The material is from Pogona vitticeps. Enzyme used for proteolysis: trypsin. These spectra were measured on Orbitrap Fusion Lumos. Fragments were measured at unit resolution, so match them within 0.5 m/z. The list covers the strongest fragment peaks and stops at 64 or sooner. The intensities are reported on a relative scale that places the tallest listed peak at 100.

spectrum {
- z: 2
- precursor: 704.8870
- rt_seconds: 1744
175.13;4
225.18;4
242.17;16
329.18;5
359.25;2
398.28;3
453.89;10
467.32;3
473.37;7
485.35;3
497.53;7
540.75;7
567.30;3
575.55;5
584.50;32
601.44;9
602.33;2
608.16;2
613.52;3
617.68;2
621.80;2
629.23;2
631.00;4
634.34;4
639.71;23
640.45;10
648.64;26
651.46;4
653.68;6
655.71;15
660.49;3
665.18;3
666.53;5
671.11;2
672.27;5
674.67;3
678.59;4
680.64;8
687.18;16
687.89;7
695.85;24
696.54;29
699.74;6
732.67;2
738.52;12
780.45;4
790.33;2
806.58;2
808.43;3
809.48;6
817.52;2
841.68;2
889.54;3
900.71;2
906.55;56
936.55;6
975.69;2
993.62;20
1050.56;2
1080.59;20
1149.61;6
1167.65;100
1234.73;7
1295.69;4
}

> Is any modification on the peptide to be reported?
No modifications to list.

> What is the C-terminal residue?
Arginine [R].

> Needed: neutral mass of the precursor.
Multiplying (m/z − 1.00728) by 2 gives a neutral mass of 1407.759 Da.

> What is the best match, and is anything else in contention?
IQSSSPAHKNLAR 0.99

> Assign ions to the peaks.
1167.65 → y11
906.55 → y8
584.50 → y11++
648.64 → y12++
695.85 → precursor-H2O++
993.62 → y9
1080.59 → y10
242.17 → b2
738.52 → y6
453.89 → y8++
601.44 → y5
473.37 → y4
1234.73 → b12
1149.61 → y11-H2O
809.48 → y7
936.55 → b9
329.18 → b3
780.45 → a8
175.13 → y1
1295.69 → y12
225.18 → b2-NH3
485.35 → b5-H2O
808.43 → b8
398.28 → b4-H2O
889.54 → y8-NH3
790.33 → b8-H2O
975.69 → y9-H2O
359.25 → y3
602.33 → y5 13C
1050.56 → b10